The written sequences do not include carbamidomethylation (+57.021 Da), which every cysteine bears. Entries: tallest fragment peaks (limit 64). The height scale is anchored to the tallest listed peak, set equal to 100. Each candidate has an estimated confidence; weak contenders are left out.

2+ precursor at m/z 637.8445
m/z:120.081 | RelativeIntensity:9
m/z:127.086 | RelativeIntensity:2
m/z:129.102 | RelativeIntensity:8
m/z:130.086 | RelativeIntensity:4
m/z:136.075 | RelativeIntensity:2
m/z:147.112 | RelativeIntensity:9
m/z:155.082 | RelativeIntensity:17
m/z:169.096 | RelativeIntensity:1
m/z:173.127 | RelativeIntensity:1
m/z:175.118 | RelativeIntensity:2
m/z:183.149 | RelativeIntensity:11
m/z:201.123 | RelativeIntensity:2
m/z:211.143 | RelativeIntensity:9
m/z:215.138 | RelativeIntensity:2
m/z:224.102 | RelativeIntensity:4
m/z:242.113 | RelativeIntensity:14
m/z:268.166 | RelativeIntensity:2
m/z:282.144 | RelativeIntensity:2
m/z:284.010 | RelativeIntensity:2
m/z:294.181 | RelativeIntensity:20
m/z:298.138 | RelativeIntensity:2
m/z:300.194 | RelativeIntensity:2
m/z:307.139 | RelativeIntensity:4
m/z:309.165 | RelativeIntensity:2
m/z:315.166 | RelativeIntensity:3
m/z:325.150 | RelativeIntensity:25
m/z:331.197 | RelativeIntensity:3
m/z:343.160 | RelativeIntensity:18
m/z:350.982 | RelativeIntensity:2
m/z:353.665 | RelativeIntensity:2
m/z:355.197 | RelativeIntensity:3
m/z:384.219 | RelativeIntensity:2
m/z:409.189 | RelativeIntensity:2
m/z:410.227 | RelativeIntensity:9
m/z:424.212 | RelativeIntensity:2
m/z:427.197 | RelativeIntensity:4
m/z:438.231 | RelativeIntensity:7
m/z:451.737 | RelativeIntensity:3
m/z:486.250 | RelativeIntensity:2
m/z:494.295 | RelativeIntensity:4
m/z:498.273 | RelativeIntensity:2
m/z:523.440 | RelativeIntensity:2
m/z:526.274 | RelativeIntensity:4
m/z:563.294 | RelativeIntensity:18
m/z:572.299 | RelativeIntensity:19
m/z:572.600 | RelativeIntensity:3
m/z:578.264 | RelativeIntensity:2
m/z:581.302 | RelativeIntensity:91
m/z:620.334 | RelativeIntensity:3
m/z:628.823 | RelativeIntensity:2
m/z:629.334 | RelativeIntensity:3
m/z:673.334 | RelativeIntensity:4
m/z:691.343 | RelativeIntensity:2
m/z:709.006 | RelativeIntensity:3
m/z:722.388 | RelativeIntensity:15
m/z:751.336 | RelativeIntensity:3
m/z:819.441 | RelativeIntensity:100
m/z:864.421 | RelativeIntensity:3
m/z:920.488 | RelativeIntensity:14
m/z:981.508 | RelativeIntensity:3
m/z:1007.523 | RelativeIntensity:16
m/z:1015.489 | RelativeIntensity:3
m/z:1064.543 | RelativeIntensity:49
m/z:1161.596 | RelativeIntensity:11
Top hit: IPGSTPPMTVFK
Chance of being right: 0.99
Other possibilities: none
Formula: C59H95N13O16S; Precursor mass error: +0.3 ppm; Matched intensity: 81%; Backbone bonds with an ion: 9 of 11; Protein: ELL-associated factor 1 (EAF1, Q96JC9); Measured neutral mass: 1273.674 Da
Peaks accounted for: 120.08 F immonium | 127.09 int. PG-CO | 129.10 y1-H2O | 130.09 y1-NH3 | 147.11 y1 | 155.08 int. PG | 173.13 int. TV-CO | 183.15 a2 | 201.12 int. TV | 211.14 b2 | 224.10 int. PGS-H2O | 242.11 int. PGS | 268.17 b3 | 294.18 y2 | 343.16 int. PGST | 355.20 b4 | 410.23 y7(2+) | 427.20 int. TPPM | 438.23 b5-H2O | 451.74 y8-H2O(2+) | 494.30 y4 | 572.30 y11-H2O(2+) | 581.30 y11(2+) | 629.33 precursor-NH3(2+) | 673.33 int. PPMTVF | 722.39 y6 | 819.44 y7 | 864.42 b9-H2O | 920.49 y8 | 981.51 b10 | 1007.52 y9 | 1064.54 y10 | 1161.60 y11

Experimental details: Material from Homo sapiens was analysed. Fragmentation | HCD.